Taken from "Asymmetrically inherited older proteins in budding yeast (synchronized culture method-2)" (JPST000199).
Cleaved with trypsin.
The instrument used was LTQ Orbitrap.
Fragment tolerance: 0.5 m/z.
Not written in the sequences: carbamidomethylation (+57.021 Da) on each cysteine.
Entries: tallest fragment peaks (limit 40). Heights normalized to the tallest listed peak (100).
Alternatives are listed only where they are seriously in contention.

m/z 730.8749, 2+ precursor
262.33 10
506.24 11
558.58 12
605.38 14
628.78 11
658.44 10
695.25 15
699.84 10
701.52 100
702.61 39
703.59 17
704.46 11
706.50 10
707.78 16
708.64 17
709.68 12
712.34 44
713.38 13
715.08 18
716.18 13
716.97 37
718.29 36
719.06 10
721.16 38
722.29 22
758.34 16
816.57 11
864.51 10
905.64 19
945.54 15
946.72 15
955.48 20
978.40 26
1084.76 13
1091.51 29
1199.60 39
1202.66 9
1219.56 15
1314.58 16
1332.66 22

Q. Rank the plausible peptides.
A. KLQINCVVEDDK (99%)

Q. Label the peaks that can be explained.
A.
* 262.33 = y2
* 506.24 = y4
* 605.38 = y5
* 864.51 = y7
* 955.48 = b8
* 978.40 = y8
* 1091.51 = y9
* 1199.60 = b10
* 1219.56 = y10
* 1314.58 = b11
* 1332.66 = y11

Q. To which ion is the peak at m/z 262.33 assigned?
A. m/z 262.33 is assigned as y2, that is, the last 2 residues (DK), charge 1+.

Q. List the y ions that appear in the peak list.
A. y2, y4, y5, y7, y8, y9, y10 and y11.